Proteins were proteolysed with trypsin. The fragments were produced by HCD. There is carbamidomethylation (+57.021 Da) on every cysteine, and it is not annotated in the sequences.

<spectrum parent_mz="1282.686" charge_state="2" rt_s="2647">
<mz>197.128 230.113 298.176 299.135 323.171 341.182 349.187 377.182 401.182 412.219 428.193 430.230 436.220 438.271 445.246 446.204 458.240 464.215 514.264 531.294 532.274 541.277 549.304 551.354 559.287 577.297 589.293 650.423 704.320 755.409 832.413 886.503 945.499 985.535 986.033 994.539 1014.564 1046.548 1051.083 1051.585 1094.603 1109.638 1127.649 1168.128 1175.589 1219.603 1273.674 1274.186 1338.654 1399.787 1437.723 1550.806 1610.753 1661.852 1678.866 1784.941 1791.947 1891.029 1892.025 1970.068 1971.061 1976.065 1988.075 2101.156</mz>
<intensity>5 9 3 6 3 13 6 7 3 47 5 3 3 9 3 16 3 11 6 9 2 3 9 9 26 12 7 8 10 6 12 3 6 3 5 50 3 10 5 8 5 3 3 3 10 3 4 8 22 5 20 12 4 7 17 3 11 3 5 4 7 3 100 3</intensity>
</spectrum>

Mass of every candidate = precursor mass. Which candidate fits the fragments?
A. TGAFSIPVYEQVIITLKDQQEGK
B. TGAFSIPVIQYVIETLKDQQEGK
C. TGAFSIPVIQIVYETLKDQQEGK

Answer: C (TGAFSIPVIQIVYETLKDQQEGK). b and y ions matched: 18 for A, 23 for B and 26 for C.

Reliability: firm, 99%
Annotated peaks: [(197.128, "int. PV"), (230.113, "b3"), (298.176, "int. SIP"), (349.187, "a4"), (377.182, "b4"), (436.220, "a5"), (438.271, "int. PVIQ"), (445.246, "int. FSIP"), (446.204, "b5-H2O"), (464.215, "b5"), (549.304, "a6"), (551.354, "int. PVIQI"), (559.287, "b6-H2O"), (577.297, "b6"), (589.293, "y5"), (650.423, "int. PVIQIV"), (704.320, "y6"), (755.409, "b8-H2O"), (832.413, "y7"), (886.503, "b9"), (945.499, "y8"), (985.535, "y17-H2O^2"), (986.033, "y17-NH3^2"), (994.539, "y17^2"), (1014.564, "b10"), (1046.548, "y9"), (1051.083, "y18^2"), (1051.585, "y18^2+i"), (1094.603, "y19^2"), (1109.638, "b11-H2O"), (1127.649, "b11"), (1168.128, "y20^2"), (1175.589, "y10"), (1273.674, "parent-H2O^2"), (1274.186, "parent-H2O^2+i"), (1338.654, "y11"), (1437.723, "y12"), (1550.806, "y13"), (1661.852, "y14-NH3"), (1678.866, "y14"), (1791.947, "y15"), (1891.029, "y16"), (1892.025, "y16+i"), (1970.068, "y17-H2O"), (1971.061, "y17-H2O+i"), (1976.065, "b18"), (1988.075, "y17"), (2101.156, "y18")]